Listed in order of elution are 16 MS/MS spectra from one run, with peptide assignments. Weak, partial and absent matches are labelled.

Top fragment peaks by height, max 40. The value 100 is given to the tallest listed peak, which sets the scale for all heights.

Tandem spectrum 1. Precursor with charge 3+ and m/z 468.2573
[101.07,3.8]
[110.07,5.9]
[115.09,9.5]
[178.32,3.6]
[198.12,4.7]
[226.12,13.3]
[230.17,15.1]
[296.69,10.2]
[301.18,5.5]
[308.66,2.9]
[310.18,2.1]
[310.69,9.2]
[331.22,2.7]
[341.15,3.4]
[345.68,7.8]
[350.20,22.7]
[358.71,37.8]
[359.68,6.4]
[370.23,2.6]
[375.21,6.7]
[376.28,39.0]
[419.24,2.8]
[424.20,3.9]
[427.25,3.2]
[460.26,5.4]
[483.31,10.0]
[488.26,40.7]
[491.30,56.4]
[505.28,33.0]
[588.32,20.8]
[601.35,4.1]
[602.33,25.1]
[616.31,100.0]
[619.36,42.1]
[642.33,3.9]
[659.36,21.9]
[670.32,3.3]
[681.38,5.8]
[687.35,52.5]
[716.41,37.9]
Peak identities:
376.28  y1
491.30  y2
619.36  y3
310.18  y3^2+
716.41  y4
358.71  y4^2+
488.26  b2
616.31  b3
687.35  b4
601.35  y3-18
602.33  y3-17
350.20  y4-17^2+
670.32  b4-17
331.22  a1
460.26  a2
588.32  a3
659.36  a4
198.12  internal PQ-28
226.12  internal PQ
341.15  internal PQN(deam)
101.07  immonium Q
230.17  cleaved tag
Candidate peptides:
1) (tmt)-EEQAPQN(deam)K(tmt)	high
Molecular formula: C54[13C]8H101N13[15N]2O21; Monoisotopic mass: 1401.7506 Da; Order not fixed by the main ion series: E1-E2

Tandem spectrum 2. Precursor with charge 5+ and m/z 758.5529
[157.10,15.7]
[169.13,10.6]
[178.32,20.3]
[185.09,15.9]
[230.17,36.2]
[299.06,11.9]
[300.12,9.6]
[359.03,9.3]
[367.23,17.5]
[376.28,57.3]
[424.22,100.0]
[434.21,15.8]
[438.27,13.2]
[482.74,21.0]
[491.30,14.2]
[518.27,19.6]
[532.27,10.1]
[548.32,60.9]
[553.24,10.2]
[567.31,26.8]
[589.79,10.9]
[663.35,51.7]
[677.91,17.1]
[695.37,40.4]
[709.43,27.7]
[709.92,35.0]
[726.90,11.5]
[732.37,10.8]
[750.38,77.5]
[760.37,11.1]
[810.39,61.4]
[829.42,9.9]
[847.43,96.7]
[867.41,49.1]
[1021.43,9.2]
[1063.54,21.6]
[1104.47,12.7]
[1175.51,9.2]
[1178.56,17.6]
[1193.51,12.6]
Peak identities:
376.28  y1
491.30  y2
548.32  y3
663.35  y4
750.38  y5
847.43  y6
424.22  y6^2+
367.23  b1
438.27  b2
567.31  b3
695.37  b4
810.39  b5
867.41  b6
434.21  b6^2+
482.74  b7^2+
1063.54  b8
532.27  b8^2+
1178.56  b9
589.79  b9^2+
732.37  y5-18
829.42  y6-18
157.10  internal PS-28
185.09  internal PS
300.12  internal PSD
230.17  cleaved tag
Candidate peptides:
1) (tmt)-HAEQN(deam)GPVDGQGDNPGSQAAEHGADTAVPSDGDK(tmt) via the M+1 peak	fairly high
Molecular formula: C149[13C]8H241N45[15N]2O62; Monoisotopic mass: 3786.7359 Da; Order not fixed by the main ion series: G10-V28

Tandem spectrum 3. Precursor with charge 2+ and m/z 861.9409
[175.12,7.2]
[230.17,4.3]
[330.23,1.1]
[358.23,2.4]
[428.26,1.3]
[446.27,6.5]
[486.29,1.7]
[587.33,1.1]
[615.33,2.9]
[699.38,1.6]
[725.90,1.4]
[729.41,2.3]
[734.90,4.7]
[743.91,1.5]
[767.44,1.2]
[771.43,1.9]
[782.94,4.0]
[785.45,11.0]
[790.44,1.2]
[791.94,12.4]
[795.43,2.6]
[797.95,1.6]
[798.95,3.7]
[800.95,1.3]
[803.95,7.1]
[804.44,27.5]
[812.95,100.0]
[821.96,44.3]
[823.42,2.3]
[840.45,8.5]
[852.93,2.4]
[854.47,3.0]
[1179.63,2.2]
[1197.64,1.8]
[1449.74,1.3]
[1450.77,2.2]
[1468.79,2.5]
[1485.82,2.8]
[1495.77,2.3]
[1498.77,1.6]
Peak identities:
175.12  y1
358.23  b1
486.29  b2
615.33  b3
771.43  b4
1197.64  b8
428.26  y4-98
767.44  y7-98
854.47  y8-98
840.45  b5-18
1179.63  b8-18
725.90  b11-98^2+
330.23  a1
587.33  a3
812.95  parent-98^2+
852.93  parent-18^2+
230.17  cleaved tag
Candidate peptides:
1) (tmt)-QQERSPLQ(deam)S(ph)LAR	fairly high
Molecular formula: C66[13C]4H121N21[15N]O26P; Monoisotopic mass: 1721.8665 Da; Order not fixed by the main ion series: S5-Q8, S9-A11

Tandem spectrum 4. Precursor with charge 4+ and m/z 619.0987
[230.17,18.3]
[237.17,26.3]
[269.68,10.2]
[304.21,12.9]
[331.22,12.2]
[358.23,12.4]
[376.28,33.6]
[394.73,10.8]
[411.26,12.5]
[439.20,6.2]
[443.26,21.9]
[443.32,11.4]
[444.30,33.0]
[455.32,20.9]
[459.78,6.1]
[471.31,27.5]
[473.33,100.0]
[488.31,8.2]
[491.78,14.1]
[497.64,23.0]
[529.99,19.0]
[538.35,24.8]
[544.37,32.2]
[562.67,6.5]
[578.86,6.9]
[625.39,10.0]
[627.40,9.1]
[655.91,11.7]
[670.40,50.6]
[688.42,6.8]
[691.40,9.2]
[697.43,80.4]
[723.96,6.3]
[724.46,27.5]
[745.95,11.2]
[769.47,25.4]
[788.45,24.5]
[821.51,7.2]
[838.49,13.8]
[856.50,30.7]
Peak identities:
376.28  y1
473.33  y2
237.17  y2^2+
544.37  y3
691.40  y4
788.45  y5
394.73  y5^2+
443.26  y6^2+
491.78  y7^2+
331.22  b1
444.30  b2
670.40  b4
769.47  b5
455.32  y2-18
627.40  y4-64
724.46  y5-64
821.51  y6-64
411.26  y6-64^2+
459.78  y7-64^2+
838.49  b6-98
697.43  b9-98^2+
745.95  b10-98^2+
439.20  internal PPPM(ox)
230.17  cleaved tag
Candidate peptides:
1) (tmt)-TLPQ(deam)VS(ph)PK(tmt)TPPPM(ox)APK(tmt)	fairly high
Molecular formula: C101[13C]12H189N21[15N]3O32PS; Monoisotopic mass: 2472.3672 Da; Order not fixed by the main ion series: P3-Q4, S6-T9

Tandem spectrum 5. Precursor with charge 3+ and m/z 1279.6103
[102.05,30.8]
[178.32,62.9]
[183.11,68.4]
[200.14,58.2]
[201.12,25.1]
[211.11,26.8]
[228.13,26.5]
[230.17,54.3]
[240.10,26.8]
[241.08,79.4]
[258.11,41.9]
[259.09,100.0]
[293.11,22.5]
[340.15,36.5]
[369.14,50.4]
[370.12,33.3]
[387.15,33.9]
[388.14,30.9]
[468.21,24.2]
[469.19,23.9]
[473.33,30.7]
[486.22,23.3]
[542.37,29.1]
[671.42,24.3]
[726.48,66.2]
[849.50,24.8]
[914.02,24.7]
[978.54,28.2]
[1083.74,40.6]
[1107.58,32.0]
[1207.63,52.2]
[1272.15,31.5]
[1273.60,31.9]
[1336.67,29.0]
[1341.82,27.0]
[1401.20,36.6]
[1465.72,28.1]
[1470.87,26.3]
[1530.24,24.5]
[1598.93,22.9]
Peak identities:
473.33  y2
726.48  y4
1083.74  y5
542.37  y5^2+
1341.82  y7
671.42  y7^2+
1470.87  y8
1598.93  y9
849.50  y10^2+
914.02  y11^2+
978.54  y12^2+
1107.58  y14^2+
369.14  internal QEE-18
370.12  internal EEE-18
387.15  internal QEE
388.14  internal EEE
486.22  internal EEVQ
102.05  immonium E
230.17  cleaved tag
Candidate peptides:
1) (tmt)-EEQYEEEEEAQEEEEVQEEEK(tmt)PRPK(tmt)	fairly high
Molecular formula: C154[13C]12H257N36[15N]3O64; Monoisotopic mass: 3835.8368 Da; Order not fixed by the main ion series: E1-Q11, P22-R23, P24-K25

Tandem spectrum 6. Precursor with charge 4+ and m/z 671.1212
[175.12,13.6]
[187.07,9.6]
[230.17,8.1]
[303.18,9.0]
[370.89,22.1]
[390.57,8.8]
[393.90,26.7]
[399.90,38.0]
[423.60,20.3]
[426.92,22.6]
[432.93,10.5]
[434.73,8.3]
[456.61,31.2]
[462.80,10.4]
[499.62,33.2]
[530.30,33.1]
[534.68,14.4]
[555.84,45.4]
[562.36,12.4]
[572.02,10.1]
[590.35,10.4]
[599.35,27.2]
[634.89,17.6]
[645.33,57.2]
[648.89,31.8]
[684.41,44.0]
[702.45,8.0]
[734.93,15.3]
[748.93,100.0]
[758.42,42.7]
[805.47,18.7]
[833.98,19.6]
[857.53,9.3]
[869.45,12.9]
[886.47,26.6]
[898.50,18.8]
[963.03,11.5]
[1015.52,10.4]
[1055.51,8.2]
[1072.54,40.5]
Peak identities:
175.12  y1
303.18  y2
530.30  y4
645.33  y5
758.42  y6
886.47  y7
1015.52  y8
1072.54  y9
462.80  b3^2+
555.84  b5^2+
370.89  b5^3+
599.35  b6^2+
399.90  b6^3+
648.89  b7^2+
432.93  b7^3+
684.41  b8^2+
456.61  b8^3+
748.93  b9^2+
499.62  b9^3+
805.47  b10^2+
833.98  b11^2+
898.50  b12^2+
869.45  y7-17
434.73  y7-18^2+
1055.51  y9-17
590.35  b6-18^2+
187.07  internal AD
230.17  cleaved tag
Candidate peptides:
1) (tmt)-K(lac)K(tmt)HADSVAELGEQIDNLQR	medium

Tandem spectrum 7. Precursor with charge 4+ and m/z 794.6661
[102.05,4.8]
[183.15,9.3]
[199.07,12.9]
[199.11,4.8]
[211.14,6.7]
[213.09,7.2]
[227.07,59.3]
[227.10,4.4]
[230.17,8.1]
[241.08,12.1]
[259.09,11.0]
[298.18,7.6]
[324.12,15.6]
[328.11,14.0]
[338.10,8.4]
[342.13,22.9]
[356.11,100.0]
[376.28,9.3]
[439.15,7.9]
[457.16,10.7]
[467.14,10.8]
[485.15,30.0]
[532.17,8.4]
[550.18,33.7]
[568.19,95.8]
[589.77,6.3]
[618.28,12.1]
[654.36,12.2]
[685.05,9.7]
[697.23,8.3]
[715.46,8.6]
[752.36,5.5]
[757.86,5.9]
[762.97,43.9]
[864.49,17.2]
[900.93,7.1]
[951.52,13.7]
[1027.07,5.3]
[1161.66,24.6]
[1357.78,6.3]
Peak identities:
654.36  y6
864.49  y8
951.52  y9
1161.66  y11
1357.78  y13
102.05  immonium E
230.17  cleaved tag
Candidate peptides:
1) (tmt)-RASGAPEAEGPLSC(mmts)QSPVPISPLPTPSPR via the M+2 peak	low

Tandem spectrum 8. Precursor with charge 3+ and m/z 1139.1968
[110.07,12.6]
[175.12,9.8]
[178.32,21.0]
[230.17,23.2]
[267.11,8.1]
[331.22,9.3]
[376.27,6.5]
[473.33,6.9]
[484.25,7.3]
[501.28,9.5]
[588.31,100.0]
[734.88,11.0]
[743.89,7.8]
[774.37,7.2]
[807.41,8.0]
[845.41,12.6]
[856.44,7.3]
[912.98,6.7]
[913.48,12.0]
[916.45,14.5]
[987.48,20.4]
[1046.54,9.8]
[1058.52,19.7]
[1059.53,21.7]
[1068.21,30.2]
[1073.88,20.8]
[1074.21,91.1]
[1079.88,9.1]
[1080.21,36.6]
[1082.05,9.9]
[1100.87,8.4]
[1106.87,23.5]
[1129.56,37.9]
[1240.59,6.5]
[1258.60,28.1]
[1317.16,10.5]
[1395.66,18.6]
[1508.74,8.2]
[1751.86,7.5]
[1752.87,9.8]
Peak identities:
175.12  y1
501.28  y5
588.31  y6
774.37  y8
845.41  y9
916.45  y10
987.48  y11
1058.52  y12
1129.56  y13
1258.60  y14
1395.66  y15
1508.74  y16
1751.86  y19
331.22  b1
484.25  y5-17
1240.59  y14-18
267.11  internal HE
110.07  immonium H
230.17  cleaved tag
1059.53  y12 isotope
1752.87  y19 isotope
Candidate peptides:
1) (tmt)-TS(ph)LASLRS(ph)EQSNGSVLHEAAAAAADSPAGTR via the M+1 peak	very low
2) (tmt)-TSLASLRS(ph)EQS(ph)N(deam)GSVLHEAAAAAADSPAGTR	very low
3) (tmt)-TS(ph)LASLRSEQS(ph)NGSVLHEAAAAAADSPAGTR via the M+1 peak	very low
4) (tmt)-TS(ph)LAS(ph)LRSEQSNGSVLHEAAAAAADSPAGTR via the M+1 peak	very low

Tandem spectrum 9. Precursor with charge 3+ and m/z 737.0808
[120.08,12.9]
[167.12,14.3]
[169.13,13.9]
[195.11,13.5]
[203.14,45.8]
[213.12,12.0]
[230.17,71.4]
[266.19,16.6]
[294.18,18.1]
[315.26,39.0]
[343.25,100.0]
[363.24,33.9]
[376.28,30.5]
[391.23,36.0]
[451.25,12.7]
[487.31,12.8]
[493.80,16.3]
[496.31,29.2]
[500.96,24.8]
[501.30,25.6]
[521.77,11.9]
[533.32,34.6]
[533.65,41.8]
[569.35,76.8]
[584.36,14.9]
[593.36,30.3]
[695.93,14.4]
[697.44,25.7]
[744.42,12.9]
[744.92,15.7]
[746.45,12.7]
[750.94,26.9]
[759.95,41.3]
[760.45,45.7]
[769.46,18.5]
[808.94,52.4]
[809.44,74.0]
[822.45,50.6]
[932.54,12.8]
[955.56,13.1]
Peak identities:
203.14  y2
496.31  y5
593.36  y6
343.25  b1
569.35  b3
744.42  b9^2+
808.94  b10^2+
822.45  b6-98
759.95  b10-98^2+
315.26  a1
294.18  internal PPV
391.23  internal PPPV
584.36  internal K(tmt)EP
697.44  internal PIK(tmt)E
230.17  cleaved tag
744.92  b9^2+ isotope
760.45  b10-98^2+ isotope
809.44  b10^2+ isotope
Candidate peptides:
1) (tmt)-IPEPSS(ph)PIK(tmt)EPPPVLA	medium
2) (tmt)-IPEPS(ph)SPIK(tmt)EPPPVLA	very low
Localization is not certain.

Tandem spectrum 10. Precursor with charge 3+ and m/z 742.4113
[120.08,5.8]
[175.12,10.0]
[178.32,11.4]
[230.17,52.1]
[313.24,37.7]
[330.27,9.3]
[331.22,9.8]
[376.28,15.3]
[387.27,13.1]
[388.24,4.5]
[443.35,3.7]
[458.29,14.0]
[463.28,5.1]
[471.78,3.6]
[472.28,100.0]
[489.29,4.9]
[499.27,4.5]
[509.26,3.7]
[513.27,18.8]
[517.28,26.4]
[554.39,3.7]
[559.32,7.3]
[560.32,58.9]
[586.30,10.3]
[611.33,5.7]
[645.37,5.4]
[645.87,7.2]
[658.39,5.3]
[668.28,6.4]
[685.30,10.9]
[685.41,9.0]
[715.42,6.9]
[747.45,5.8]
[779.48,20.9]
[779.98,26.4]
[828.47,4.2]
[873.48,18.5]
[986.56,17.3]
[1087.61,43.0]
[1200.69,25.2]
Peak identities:
175.12  y1
387.27  y3
559.32  y5
658.39  y6
873.48  y8
986.56  y9
1087.61  y10
1200.69  y11
779.48  y12^2+
331.22  b1
388.24  b2
517.28  b3
668.28  b4
513.27  b5^2+
499.27  b3-18
611.33  b7-18^2+
489.29  a3
230.17  cleaved tag
779.98  y12^2+ isotope
Candidate peptides:
1) (tmt)-TGEC(triox)K(tmt)ITLSQVGDVLR	fairly high
Molecular formula: C88[13C]8H167N23[15N]2O32S; Monoisotopic mass: 2224.2139 Da; Order not fixed by the main ion series: S9-Q10, G12-D13, V14-L15

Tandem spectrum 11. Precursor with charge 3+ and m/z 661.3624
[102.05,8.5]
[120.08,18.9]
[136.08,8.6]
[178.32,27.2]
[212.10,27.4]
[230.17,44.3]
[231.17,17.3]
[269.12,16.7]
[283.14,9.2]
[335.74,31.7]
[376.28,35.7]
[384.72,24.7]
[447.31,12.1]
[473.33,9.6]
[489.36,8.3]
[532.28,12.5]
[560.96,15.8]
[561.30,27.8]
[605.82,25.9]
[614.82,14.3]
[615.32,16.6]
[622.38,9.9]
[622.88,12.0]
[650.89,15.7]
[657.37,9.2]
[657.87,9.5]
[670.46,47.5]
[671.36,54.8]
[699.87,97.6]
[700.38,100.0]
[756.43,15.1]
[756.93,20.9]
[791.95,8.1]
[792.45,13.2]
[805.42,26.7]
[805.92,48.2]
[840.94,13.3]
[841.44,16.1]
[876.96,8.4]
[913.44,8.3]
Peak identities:
231.17  y2
384.72  b2^2+
614.82  b6^2+
671.36  b7^2+
699.87  b8^2+
805.42  b10^2+
840.94  b11^2+
670.46  b2-98
335.74  b2-98^2+
532.28  b5-18^2+
605.82  b6-18^2+
622.38  b7-98^2+
650.89  b8-98^2+
756.43  b10-98^2+
791.95  b11-98^2+
212.10  internal PN
269.12  internal GPN
283.14  internal PNA
102.05  immonium E
120.08  immonium F
230.17  cleaved tag
615.32  b6^2+ isotope
622.88  b7-98^2+ isotope
700.38  b8^2+ isotope
756.93  b10-98^2+ isotope
792.45  b11-98^2+ isotope
805.92  b10^2+ isotope
841.44  b11^2+ isotope
Candidate peptides:
1) (tmt)-K(tmt)T(ph)PESFLGPNAALV	high
Molecular formula: C82[13C]8H147N18[15N]2O27P; Monoisotopic mass: 1981.0691 Da; Order not fixed by the main ion series: K1-T2, P3-F6, P9-N10, L13-V14

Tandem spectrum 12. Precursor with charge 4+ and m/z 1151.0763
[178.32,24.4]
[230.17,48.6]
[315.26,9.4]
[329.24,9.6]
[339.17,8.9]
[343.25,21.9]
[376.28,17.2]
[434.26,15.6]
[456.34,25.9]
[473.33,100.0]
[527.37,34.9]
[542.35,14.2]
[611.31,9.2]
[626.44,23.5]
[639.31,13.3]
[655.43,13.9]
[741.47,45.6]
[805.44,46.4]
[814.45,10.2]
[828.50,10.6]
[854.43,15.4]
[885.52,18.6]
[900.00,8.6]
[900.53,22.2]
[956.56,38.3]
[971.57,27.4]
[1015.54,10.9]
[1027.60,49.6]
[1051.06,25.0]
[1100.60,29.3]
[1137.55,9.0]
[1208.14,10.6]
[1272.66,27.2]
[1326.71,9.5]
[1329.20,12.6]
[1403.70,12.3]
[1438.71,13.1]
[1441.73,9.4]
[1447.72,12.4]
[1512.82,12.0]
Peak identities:
376.28  y1
473.33  y2
854.43  y15^2+
343.25  b1
456.34  b2
527.37  b3
626.44  b4
741.47  b5
828.50  b6
885.52  b7
956.56  b8
1027.60  b9
1326.71  b12
1441.73  b13
900.00  b14^2+
1015.54  b17^2+
1051.06  b18^2+
1100.60  b19^2+
1208.14  b21^2+
1272.66  b22^2+
1329.20  b23^2+
1403.70  b24^2+
542.35  y3-98
655.43  y4-98
900.53  y7-98
971.57  y8-98
1438.71  y12-18
1512.82  y14-98
805.44  y15-98^2+
315.26  a1
339.17  internal SPPG
230.17  cleaved tag
Candidate peptides:
1) (tmt)-LLAVDSGAAPSDDK(tmt)GSSAVTNELC(mmts)SPPGSSNVAGTSLS(ph)PK(tmt) via the M+1 peak	high
Molecular formula: C182[13C]12H323N47[15N]3O71PS2; Monoisotopic mass: 4599.2694 Da; Order not fixed by the main ion series: P10-D12, G15-S17, T20-N21, P26-S38

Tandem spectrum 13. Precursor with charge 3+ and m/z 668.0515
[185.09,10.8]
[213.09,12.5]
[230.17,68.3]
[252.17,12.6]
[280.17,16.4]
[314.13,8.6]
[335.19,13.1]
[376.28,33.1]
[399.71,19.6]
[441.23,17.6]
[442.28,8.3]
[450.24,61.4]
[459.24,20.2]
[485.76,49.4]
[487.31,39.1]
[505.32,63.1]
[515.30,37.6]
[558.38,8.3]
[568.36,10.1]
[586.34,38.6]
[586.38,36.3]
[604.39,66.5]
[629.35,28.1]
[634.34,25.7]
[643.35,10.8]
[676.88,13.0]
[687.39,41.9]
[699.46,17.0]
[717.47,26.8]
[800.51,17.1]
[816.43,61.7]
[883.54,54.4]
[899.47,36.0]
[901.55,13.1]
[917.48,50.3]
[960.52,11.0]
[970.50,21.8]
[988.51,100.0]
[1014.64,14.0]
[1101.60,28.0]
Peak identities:
376.28  y1
505.32  y2
604.39  y3
717.47  y4
800.51  y5
901.55  y6
1014.64  y7
515.30  b3
586.34  b4
687.39  b5
816.43  b6
917.48  b7
988.51  b8
1101.60  b9
586.38  y3-18
699.46  y4-18
883.54  y6-18
442.28  y6-18^2+
899.47  b7-18
970.50  b8-18
487.31  a3
960.52  a8
185.09  internal TT(-h2o)
230.17  cleaved tag
Candidate peptides:
1) (tmt)-VGEATETALTT(-h2o)LVEK(tmt)	medium
2) (tmt)-VGEATETALT(-h2o)TLVEK(tmt)	very low
Localization is not certain.

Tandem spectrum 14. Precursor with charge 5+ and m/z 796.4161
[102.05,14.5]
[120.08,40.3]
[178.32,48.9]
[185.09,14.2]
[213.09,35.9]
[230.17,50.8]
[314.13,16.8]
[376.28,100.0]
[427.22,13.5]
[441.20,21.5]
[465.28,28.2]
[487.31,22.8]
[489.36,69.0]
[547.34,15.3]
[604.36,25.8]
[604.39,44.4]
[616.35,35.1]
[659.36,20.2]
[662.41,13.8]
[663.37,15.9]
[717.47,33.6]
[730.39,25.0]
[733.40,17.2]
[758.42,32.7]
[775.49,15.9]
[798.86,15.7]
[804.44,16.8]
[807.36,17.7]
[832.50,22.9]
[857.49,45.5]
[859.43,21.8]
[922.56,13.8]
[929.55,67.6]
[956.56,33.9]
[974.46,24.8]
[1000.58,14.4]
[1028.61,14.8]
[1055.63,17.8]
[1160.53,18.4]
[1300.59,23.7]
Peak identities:
376.28  y1
489.36  y2
604.39  y3
717.47  y4
832.50  y5
929.55  y6
465.28  y6^2+
1000.58  y7
487.31  b3
616.35  b4
730.39  b5
859.43  b6
974.46  b7
1160.53  b9
1300.59  b11-98
185.09  internal PS
213.09  internal PD
314.13  internal PSE
427.22  internal PSEI
441.20  internal PDLD
659.36  internal AK(tmt)DD
102.05  immonium E
230.17  cleaved tag
Candidate peptides:
1) (tmt)-VSAENEN(deam)GEGT(ph)PSEIVVVAK(tmt)DDVVAPDLDLK(tmt)	fairly high
Molecular formula: C161[13C]12H285N37[15N]3O63P; Monoisotopic mass: 3977.0378 Da; Order not fixed by the main ion series: V1-A3, G8-E9, G10-V24

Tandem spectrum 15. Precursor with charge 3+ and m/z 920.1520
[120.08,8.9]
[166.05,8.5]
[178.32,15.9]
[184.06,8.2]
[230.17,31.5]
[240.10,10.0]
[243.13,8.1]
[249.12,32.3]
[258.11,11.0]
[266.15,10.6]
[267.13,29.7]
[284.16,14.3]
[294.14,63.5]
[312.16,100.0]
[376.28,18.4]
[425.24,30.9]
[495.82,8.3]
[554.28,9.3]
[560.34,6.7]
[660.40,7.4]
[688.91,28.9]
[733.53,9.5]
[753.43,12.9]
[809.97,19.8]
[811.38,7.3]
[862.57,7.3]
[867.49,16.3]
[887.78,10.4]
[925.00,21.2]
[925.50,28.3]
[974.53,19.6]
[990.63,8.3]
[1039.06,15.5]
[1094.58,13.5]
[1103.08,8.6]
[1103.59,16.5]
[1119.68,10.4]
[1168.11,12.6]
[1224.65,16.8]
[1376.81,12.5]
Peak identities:
376.28  y1
733.53  y2
862.57  y3
990.63  y4
495.82  y4^2+
1119.68  y5
560.34  y5^2+
660.40  y7^2+
1376.81  y8
688.91  y8^2+
753.43  y9^2+
809.97  y10^2+
867.49  y11^2+
925.00  y12^2+
1094.58  y15-98^2+
230.17  cleaved tag
925.50  y12^2+ isotope
Candidate peptides:
1) (tmt)-LEQQT(ph)DDLEGSLEQEK(tmt)K(tmt) via the M+1 peak	fairly high
Molecular formula: C106[13C]12H197N25[15N]3O44P; Monoisotopic mass: 2756.4090 Da; Order not fixed by the main ion series: L1-T5, S11-L12

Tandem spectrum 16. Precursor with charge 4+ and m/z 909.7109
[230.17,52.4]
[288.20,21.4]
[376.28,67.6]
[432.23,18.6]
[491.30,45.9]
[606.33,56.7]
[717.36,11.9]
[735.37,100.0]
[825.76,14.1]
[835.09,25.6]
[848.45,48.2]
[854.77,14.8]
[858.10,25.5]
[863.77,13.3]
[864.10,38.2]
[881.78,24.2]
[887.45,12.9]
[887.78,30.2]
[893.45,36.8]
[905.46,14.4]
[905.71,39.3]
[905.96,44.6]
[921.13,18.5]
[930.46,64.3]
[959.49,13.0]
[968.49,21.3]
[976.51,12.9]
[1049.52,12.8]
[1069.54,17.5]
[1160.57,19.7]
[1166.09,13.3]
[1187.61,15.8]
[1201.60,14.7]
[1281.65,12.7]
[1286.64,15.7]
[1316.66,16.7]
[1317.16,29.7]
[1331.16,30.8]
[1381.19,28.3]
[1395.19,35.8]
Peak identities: nothing assigned
Candidate peptides: no confident match

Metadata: Origin (species): Mus musculus. The study asks how the natural compound Corylin delays aging in mice, using proteome, phosphoproteome and lysine acetylome profiling of quadriceps, kidney and liver from male and female mice. Young, aged, and aged Corylin-treated mice are compared, with samples multiplexed by TMT 10-plex labeling alongside a pooled reference channel. These runs are the phosphoproteome part. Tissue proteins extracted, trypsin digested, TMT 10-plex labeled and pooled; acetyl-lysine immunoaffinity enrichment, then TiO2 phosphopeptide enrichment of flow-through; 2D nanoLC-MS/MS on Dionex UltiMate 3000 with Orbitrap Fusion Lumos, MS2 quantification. Sample details: strain: C57BL/6J; material: quadriceps muscle; extract: TiO2 phosphopeptide enrichment (acetyl-lysine flow-through); sex: female; mixed groups: young, aged, aged + Corylin, pooled reference. Peptides were generated by digestion with trypsin. Measurements were performed with Orbitrap Fusion Lumos as the instrument.